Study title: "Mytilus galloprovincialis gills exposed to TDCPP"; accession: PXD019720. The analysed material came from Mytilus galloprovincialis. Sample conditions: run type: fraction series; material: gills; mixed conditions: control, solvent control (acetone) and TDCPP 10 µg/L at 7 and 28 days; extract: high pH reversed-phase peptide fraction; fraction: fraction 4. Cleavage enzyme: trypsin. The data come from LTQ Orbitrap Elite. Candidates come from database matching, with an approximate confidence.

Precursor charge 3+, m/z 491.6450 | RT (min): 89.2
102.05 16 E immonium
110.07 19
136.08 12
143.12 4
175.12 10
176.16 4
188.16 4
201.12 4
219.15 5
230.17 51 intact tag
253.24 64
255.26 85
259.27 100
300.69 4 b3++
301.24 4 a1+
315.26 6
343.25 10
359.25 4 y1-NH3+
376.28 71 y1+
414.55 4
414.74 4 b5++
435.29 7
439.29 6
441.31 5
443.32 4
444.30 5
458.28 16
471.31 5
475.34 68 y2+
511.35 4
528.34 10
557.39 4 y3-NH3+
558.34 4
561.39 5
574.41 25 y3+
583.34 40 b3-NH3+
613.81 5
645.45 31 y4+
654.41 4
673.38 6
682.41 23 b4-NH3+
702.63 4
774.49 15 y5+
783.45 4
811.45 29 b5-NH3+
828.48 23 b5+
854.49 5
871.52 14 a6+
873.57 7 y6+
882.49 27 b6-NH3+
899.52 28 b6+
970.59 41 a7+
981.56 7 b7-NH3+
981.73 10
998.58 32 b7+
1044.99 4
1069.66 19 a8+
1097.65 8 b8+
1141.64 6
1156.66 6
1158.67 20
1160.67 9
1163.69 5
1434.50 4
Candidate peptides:
- (+229.16)-VRDVEAVVK(+229.16) (99%)
Formula: C60[13C]8H119N15[15N]2O18
Theoretical neutral mass: 1471.9128 Da
Observed mass: 1471.913 Da
Order taken from the database: V1-D3